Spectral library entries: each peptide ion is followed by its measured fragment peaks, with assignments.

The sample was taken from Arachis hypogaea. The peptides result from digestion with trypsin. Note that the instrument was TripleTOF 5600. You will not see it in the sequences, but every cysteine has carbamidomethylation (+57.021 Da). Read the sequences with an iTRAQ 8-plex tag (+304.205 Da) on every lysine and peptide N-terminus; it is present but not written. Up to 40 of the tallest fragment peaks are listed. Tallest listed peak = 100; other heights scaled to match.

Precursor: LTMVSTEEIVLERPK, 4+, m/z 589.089
104.056   31
136.079   47
138.039   34
143.105   31
145.103   41
159.094   31
175.120   28
201.183   90
203.186   36
215.122   28
219.190   53
259.093   27
305.202   28
305.211   28 cleaved tag
305.214   44
418.294   56 b1
418.312   25
451.312   79 y1
475.302   41
501.320   100
501.354   40
519.333   79 b2
523.331   34 y6++
548.368   36 y2
632.375   36 b3-H2O
644.405   38 y8++
650.363   47
650.399   28
697.425   50
697.458   25
736.345   26
749.448   43 b4
833.519   38 y4
946.571   28
946.615   32 y5
978.528   25
1045.662   46 y6
1158.745   31 y7
1568.876   25
1604.900   37 y11
Confidence in the match: very high

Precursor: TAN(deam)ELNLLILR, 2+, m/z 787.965
136.076   3
143.102   4
175.119   6 y1
201.183   7
219.194   4
388.244   4
406.247   3
406.264   3 b1
450.229   2
477.292   3 b2
592.315   11 b3
721.369   2 b4
775.383   6
775.407   3
854.571   4 y7
932.524   4
932.547   2
948.500   3 b6
983.587   4
983.622   18 y8
984.604   3
1045.622   2
1098.611   2
1098.653   8 y9
1099.635   4
1157.554   5
1157.592   3
1169.640   2
1169.663   5
1169.697   4 y10
1169.737   2
1270.705   7 b9-NH3
1270.750   10
1271.734   6
1271.776   3
1356.731   3
1430.806   4
1430.863   3
1556.916   7
1574.924   100
Confidence in the match: very high

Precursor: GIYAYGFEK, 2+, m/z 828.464
141.099   2
143.098   4
145.106   4
147.111   3
163.109   2
201.184   10
203.184   3
205.189   2
219.195   8
221.197   2
305.212   4 cleaved tag
362.228   9 b1
362.246   4
447.327   5 a2
451.314   10 y1
475.320   8 b2
580.365   2 y2
638.357   2
638.377   7 b3
709.404   3
709.430   4 b4
727.436   2 y3
784.443   4 y4
844.493   4 a5
872.461   3
872.496   4 b5
929.536   2
947.530   3 y5
1018.547   3 y6
1048.593   3
1076.555   4 b7
1181.564   3
1181.619   4 y7
1205.633   4 b8
1294.704   2 y8
1351.674   4
1351.708   16
1351.752   9
1437.726   4
1655.933   100 precursor
Confidence in the match: very high